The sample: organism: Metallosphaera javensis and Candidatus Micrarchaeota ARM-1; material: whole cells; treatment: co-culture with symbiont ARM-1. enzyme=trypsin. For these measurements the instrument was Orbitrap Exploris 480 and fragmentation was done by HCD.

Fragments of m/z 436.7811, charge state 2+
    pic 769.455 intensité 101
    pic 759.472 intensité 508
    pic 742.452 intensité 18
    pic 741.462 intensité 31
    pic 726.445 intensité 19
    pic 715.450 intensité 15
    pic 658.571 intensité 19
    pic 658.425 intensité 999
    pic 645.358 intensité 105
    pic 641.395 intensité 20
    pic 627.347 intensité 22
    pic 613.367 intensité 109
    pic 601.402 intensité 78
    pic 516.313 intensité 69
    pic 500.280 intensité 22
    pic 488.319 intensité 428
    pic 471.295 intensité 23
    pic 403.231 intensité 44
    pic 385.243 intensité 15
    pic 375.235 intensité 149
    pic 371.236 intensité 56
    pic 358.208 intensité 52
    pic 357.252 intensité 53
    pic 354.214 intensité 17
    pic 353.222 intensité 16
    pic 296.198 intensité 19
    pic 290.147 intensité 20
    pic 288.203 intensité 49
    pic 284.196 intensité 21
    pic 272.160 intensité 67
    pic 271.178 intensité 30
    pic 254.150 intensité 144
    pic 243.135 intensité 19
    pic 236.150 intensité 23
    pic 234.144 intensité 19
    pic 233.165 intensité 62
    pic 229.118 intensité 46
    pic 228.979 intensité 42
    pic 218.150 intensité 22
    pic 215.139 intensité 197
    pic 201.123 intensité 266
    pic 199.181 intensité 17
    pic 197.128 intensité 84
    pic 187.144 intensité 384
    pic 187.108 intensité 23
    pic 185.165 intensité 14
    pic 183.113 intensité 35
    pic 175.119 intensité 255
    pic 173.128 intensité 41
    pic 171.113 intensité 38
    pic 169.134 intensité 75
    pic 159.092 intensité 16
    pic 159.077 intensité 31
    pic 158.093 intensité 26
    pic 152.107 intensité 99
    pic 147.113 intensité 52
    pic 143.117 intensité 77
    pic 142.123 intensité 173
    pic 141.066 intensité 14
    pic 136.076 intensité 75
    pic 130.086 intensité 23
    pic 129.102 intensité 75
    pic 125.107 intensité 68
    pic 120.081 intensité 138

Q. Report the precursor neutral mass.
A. Neutral mass = 2 × (m/z − 1.00728) = 871.548 Da.

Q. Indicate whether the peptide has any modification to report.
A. None to report.

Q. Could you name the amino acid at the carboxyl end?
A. Arginine, symbol R.

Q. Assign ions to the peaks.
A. 175.119 y1, 288.203 y2, 375.235 y3, 488.319 y4, 601.402 y5, 658.425 y6, 759.472 y7, 215.139 b2, 272.160 b3, 385.243 b4, 158.093 y1-NH3, 271.178 y2-NH3, 358.208 y3-NH3, 471.295 y4-NH3, 236.150 y4-NH3++, 641.395 y6-NH3, 741.462 y7-H2O, 742.452 y7-NH3, 371.236 y7-H2O++, 197.128 b2-H2O, 254.150 b3-H2O, 187.144 a2, 357.252 a4, 141.066 internal TG-H2O, 143.117 internal GI-CO, 159.077 internal TG, 171.113 internal GI, 173.128 internal IS-CO, 183.113 internal IS-H2O, 201.123 internal IS, 284.196 internal GII

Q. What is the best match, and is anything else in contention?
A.
  LTGIISIR - high, 99%